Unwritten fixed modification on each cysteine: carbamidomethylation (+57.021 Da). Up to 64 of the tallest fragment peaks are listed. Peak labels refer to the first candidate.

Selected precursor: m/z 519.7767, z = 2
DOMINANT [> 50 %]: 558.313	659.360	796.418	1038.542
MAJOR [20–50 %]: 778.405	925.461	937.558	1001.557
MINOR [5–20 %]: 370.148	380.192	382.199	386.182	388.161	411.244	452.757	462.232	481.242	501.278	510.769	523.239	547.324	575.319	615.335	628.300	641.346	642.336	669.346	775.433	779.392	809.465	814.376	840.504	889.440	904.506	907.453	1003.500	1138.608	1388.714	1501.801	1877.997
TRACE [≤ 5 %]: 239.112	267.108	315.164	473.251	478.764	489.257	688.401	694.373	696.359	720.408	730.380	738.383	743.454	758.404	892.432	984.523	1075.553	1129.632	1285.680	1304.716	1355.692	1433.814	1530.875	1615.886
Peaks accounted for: 411.244 y3 +HVR; 558.313 y4 +F; 659.360 y5 +T; 796.418 y6 +H; 925.461 y7 +E; 380.192 b3 +LEH; 481.242 b4 +T; 641.346 y5-H2O; 642.336 y5-NH3; 778.405 y6-H2O; 779.392 y6-NH3; 907.453 y7-H2O; 510.769 p-H2O++; 1038.542 p; 239.112 internal-HT; 267.108 internal-EH; 386.182 internal-HTF; 523.239 internal-HTFH
Proposed sequence: LEHTFHVR
Estimated confidence: confident, 99%
PTMs: none
Molecular formula: C47H71N15O12
Theoretical neutral mass: 1037.5407 Da
Mass error: -1.7 ppm
Cleavages seen: 5 of 7
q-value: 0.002
Taxon: Mus musculus
Measured neutral mass: 1037.539 Da

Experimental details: Source species: Mus musculus. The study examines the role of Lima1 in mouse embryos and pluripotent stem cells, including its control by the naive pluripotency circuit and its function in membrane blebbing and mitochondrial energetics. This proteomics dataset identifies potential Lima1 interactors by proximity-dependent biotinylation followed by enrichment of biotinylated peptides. Recorded for this sample: treatment: proximity-dependent biotinylation of Lima1 interactors; extract: anti-biotin antibody enrichment of biotinylated peptides. Proteolysis: trypsin. Analysis was carried out on timsTOF Pro. The software merged each recognised isotope cluster into one peak at charge 1.